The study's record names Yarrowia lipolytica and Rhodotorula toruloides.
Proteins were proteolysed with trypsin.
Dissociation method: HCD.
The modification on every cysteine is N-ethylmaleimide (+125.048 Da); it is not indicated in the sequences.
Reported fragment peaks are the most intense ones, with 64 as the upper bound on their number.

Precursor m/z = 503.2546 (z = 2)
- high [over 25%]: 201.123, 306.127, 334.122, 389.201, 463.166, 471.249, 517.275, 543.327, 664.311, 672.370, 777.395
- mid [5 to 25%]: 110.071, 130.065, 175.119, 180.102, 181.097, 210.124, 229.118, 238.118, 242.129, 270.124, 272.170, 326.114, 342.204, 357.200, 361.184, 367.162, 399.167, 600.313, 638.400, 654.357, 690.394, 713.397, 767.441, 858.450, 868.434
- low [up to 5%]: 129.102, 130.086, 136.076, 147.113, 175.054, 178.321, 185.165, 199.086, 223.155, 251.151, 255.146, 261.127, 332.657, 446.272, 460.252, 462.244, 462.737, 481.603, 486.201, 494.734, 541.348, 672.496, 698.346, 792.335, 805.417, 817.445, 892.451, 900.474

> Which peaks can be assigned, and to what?
175.119 is y1, 201.123 is a2, 229.118 is b2, 332.657 is y6 2+, 342.204 is b3, 357.200 is y7-CH4SO 2+, 361.184 is y3, 389.201 is y7 2+, 460.252 is y4, 517.275 is y5, 600.313 is y6-CH4SO, 664.311 is y6, 713.397 is y7-CH4SO, 777.395 is y7

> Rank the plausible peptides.
DIIM[+15.9949]GVGER (confidence 99%)
Probably mixed in: M[+15.9949]WEPSAIR, charge 2, m/z 503.24; its peaks: 334.122 is b2, 446.272 is y4, 463.166 is b3, 543.327 is y5, 672.370 is y6, 858.450 is y7